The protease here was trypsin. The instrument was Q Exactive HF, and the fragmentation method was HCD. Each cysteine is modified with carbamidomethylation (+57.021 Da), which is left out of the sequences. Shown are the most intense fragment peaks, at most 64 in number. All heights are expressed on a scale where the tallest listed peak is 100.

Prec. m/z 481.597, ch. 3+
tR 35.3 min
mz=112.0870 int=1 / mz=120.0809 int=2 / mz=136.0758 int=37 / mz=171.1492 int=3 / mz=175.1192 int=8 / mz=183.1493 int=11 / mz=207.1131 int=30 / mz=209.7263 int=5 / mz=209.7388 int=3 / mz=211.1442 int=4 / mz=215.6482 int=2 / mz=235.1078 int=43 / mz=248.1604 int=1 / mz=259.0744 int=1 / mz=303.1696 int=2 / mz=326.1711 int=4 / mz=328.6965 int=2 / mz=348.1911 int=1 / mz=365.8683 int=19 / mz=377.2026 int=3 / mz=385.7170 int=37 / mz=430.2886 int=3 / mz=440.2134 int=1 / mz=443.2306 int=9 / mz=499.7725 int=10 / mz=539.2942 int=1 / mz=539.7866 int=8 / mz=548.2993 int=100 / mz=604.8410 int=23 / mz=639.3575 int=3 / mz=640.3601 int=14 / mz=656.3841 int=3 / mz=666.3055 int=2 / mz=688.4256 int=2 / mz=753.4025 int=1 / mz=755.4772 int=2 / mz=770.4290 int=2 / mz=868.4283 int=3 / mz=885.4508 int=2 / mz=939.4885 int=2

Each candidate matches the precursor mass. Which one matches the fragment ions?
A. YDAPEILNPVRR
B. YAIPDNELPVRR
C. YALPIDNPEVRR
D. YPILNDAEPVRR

Best fit: C
The matched b and y ions number 4 for A, 9 for B, 15 for C and 6 for D.

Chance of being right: 99%
Peak labels:
  548.2993 y9²⁺
  235.1078 b2
  136.0758 Y immonium
  385.7170 y6²⁺
  207.1131 a2
  604.8410 y10²⁺
  365.8683 y9³⁺
  640.3601 y11²⁺
  183.1493 internal LP-CO
  499.7725 y8²⁺
  443.2306 y7²⁺
  539.7866 y9-NH3²⁺
  175.1192 y1
  326.1711 internal PID
  211.1442 internal LP
  377.2026 y6-NH3²⁺
  868.4283 y7-NH3
  656.3841 y5
  639.3575 y5-NH3
  430.2886 y3
  770.4290 y6
  215.6482 y3²⁺
  885.4508 y7
  328.6965 y5²⁺
  666.3055 internal PIDNPE
  348.1911 b3
  112.0870 R-NH3 immonium
  539.2942 y9-H2O²⁺
  440.2134 internal PIDN
  753.4025 y6-NH3